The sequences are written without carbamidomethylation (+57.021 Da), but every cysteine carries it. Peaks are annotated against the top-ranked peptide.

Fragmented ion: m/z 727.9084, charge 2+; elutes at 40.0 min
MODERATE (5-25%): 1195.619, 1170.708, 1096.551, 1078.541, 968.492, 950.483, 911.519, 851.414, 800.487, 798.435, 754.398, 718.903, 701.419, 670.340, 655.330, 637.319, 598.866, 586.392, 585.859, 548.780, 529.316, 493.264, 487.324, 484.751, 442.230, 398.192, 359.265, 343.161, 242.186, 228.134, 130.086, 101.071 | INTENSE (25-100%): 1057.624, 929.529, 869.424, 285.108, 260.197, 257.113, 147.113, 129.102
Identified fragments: 147.11 (y1+ +K); 260.20 (y2+ +L); 359.27 (y3+ +V); 487.32 (y4+ +Q); 586.39 (y5+ +V); 701.42 (y6+ +D); 800.49 (y7+ +V); 929.53 (y8+ +E); 1057.62 (y9+ +K); 529.32 (y9++); 1170.71 (y10+ +L); 585.86 (y10++); 285.11 (b2+ +[Delta:H(2)C(2)]-EE); 398.19 (b3+ +L); 655.33 (b5+ +KE); 754.40 (b6+ +V); 869.42 (b7+ +D); 968.49 (b8+ +V); 484.75 (b8++); 1096.55 (b9+ +Q); 548.78 (b9++); 1195.62 (b10+ +V); 129.10 (y1-H2O+); 130.09 (y1-NH3+); 242.19 (y2-H2O+); 911.52 (y8-H2O+); 637.32 (b5-H2O+); 851.41 (b7-H2O+); 950.48 (b8-H2O+); 1078.54 (b9-H2O+); 257.11 (a2+); 718.90 (precursor-H2O++); 228.13 (int. VQ); 343.16 (int. DVQ); 442.23 (int. VDVQ); 101.07 (imm Q)
Peptide: [Delta:H(2)C(2)]-EELKEVDVQVLK 90%
Modifications: an acetaldehyde adduct on the N-terminus; Calculated mass: 1453.8028 Da; Intensity explained: 96%; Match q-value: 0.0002; Neutral mass: 1453.802 Da; Residues whose order the peaks leave open: E1-E2

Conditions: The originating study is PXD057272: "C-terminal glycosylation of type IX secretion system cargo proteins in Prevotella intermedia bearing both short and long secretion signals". Organism(s): Prevotella intermedia ATCC 25611 = DSM 20706. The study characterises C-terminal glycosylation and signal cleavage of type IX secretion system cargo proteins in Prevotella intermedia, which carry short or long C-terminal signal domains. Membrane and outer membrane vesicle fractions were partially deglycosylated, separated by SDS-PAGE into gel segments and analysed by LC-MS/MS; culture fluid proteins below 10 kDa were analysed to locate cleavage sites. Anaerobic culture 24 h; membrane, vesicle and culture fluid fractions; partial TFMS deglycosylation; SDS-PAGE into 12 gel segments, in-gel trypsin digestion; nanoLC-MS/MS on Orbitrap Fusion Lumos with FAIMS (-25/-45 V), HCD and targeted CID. Conditions of this sample: strain: ATCC 25611; medium: brain-heart infusion and tryptic soy broth with hemin, vitamin K and cysteine; time: 24 h growth. Proteolytic enzyme: trypsin. The instrument in this experiment was Orbitrap Fusion Lumos.